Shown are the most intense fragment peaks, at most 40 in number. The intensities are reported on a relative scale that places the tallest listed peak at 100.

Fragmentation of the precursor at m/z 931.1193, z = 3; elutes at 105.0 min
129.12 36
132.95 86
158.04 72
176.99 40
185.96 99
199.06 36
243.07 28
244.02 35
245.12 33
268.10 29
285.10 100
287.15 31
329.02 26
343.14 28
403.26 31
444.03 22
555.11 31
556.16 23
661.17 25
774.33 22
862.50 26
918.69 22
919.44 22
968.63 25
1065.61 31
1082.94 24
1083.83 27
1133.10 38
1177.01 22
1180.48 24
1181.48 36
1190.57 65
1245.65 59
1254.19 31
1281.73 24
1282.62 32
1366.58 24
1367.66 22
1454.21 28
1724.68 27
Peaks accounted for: 403.26 y3 +KQK | 661.17 y5 +EE | 774.33 y6 +L | 1065.61 y8 +QY | 1180.48 y9 +D | 1366.58 y10 +W | 862.50 y13^2 +DLE | 968.63 y15^2 +VL | 1082.94 y17^2 +ND | 1254.19 y20^2 +QDV | 185.96 b2 +NA | 285.10 b3 +V | 129.12 y1-18 | 268.10 b3-17 | 158.04 a2 | 918.69 y14^2 or b16-18^2 | 1367.66 y10 13C
Top candidate: NAVQDVNDVLDLEWDQYLEEKQK
How sure: 99%
Formula: C122H187N31O44
Calculated mass: 2790.3348 Da
Share of listed intensity explained: 45%
Bond coverage: 11 of 22
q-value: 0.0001
Precursor neutral mass: 2790.336 Da
Order not fixed by the main ion series: N1-A2, Q4-V6, N7-D8, V9-L10, D11-E13, Q16-Y17, K21-K23

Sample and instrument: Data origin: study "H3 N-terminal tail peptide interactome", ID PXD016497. In terms of species, the sample is from Xenopus laevis. Conditions of this sample: material: egg extract; extract: biotinylated H3.3 N-terminal tail peptide pull-down, streptavidin beads. Peptides were generated by digestion with trypsin. Mass spectrometer: Orbitrap Fusion. Fragmentation method: HCD. Expect fragment mass errors of up to 0.5 m/z.